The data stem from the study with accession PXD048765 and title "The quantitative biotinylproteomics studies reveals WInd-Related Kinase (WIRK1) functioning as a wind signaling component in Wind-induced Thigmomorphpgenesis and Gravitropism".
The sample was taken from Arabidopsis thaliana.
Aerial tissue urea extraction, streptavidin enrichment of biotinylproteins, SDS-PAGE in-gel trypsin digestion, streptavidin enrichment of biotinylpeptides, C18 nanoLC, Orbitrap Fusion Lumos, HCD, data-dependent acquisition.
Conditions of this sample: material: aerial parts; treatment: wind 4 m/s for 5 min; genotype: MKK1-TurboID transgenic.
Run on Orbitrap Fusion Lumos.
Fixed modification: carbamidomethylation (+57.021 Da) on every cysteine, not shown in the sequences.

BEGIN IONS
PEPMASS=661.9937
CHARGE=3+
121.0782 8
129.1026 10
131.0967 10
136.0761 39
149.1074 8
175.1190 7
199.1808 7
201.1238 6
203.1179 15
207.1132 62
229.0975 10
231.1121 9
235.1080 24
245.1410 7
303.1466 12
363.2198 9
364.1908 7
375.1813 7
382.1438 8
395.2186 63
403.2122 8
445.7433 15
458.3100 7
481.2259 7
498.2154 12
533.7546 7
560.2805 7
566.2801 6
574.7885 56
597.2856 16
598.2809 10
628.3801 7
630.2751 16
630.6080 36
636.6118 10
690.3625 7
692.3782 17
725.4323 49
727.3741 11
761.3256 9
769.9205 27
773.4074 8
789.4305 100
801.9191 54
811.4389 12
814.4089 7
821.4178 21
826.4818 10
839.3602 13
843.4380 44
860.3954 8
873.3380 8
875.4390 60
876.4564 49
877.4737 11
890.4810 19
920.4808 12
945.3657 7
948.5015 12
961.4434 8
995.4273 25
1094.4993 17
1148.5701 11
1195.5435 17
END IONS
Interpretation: AYM[Oxidation]GSRPSEVTPSM[Oxidation]LGLR
Est. probability: 99%
Modifications: oxidation on M3 and oxidation on M14; Precursor mass error: +2.0 ppm; Matched intensity: 60%; Bond coverage: 9 of 17; Protein: Nuclear pore complex protein NUP1 (NUP1, Q9CAF4); Organism: Arabidopsis thaliana; Precursor neutral mass: 1982.959 Da; Order not fixed by the main ion series: A1-Y2, S5-E9, S13-M14, L15-L17
Assigned peaks: 136.0761 [imm. Y], 175.1190 [y1], 201.1238 [int(VT)], 207.1132 [a2], 235.1080 [b2], 363.2198 [y7-CH4SO++], 382.1438 [b3], 395.2186 [y7++], 445.7433 [y8++], 458.3100 [y4], 498.2154 [b9++], 598.2809 [b11++], 628.3801 [y6-CH4SO], 692.3782 [y6], 725.4323 [y7-CH4SO], 769.9205 [y15-CH4SO++], 773.4074 [y14++], 789.4305 [y7], 801.9191 [y15++], 826.4818 [y8-CH4SO], 843.4380 [y16-CH4SO++], 875.4390 [y16++], 890.4810 [y8], 995.4273 [b9], 1094.4993 [b10], 1195.5435 [b11]